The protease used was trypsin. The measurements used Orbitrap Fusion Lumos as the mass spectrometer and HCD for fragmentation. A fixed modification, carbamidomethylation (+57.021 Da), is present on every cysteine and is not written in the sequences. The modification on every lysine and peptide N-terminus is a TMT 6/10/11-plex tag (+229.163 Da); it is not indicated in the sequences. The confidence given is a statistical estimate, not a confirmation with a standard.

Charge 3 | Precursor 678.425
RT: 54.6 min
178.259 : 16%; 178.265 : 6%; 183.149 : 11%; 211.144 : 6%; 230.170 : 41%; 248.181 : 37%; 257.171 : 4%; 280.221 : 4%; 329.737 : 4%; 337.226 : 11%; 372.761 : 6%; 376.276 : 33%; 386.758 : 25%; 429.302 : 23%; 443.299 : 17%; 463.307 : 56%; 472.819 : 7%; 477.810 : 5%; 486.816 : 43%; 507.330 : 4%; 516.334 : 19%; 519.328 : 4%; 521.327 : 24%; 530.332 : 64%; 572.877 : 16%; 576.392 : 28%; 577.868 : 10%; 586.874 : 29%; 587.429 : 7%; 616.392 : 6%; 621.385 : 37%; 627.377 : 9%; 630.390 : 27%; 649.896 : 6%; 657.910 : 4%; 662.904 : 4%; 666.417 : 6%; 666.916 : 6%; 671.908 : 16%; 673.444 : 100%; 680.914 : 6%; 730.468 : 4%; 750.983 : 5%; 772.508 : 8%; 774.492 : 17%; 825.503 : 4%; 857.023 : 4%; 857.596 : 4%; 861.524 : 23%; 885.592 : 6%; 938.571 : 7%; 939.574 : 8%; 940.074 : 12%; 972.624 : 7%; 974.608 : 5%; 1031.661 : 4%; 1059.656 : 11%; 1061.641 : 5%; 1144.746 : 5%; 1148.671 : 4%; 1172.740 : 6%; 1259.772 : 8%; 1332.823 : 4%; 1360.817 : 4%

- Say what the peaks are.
  y(1) = 376.28 | y(2) = 463.31 | y(3) = 576.39 | y(4) = 673.44 | y(4) 2+ = 337.23 | y(5) = 774.49 | y(6) = 861.52 | y(7) = 974.61 | y(8) = 1061.64 | y(9) = 1148.67 | b(1) = 587.43 | b(2) 2+ = 329.74 | b(3) = 772.51 | b(3) 2+ = 386.76 | b(4) = 885.59 | b(4) 2+ = 443.30 | b(5) = 972.62 | b(5) 2+ = 486.82 | b(6) = 1059.66 | b(6) 2+ = 530.33 | b(7) = 1172.74 | b(7) 2+ = 586.87 | b(8) = 1259.77 | b(8) 2+ = 630.39 | b(9) = 1360.82 | b(9) 2+ = 680.91 | b(5)-H2O 2+ = 477.81 | b(6)-H2O 2+ = 521.33 | b(7)-H2O 2+ = 577.87 | b(8)-H2O 2+ = 621.39 | b(9)-H2O 2+ = 671.91 | a(4) = 857.60 | a(6) = 1031.66 | a(7) = 1144.75 | a(9) = 1332.82 | internal-PL-CO = 183.15 | internal-PL = 211.14 | cleaved tag = 230.17

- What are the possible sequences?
  KANLSSLSTPLSK
Probability correct: 0.99
Competing matches: none

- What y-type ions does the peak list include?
  y1, y2, y3, y4, y5, y6, y7, y8 and y9.

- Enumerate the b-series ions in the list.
  b1, b2, b3, b4, b5, b6, b7, b8 and b9.